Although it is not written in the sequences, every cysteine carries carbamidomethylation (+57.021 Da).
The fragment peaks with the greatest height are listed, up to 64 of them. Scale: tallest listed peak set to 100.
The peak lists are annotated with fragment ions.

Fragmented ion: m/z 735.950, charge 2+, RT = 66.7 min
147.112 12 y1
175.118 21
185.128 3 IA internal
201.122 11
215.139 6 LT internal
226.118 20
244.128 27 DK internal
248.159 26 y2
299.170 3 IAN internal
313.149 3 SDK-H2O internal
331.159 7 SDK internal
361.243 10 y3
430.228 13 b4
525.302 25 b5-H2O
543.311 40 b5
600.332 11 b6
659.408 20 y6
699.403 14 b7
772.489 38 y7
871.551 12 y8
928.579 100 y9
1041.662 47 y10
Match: VSDKLGVIANLLTK
Confidence: 99%
Intensity explained: 89% | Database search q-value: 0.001

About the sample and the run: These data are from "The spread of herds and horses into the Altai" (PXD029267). Sample conditions: organism: Homo sapiens; material: dental calculus (ancient). Peptides were generated by digestion with trypsin. The instrument was Q Exactive HF.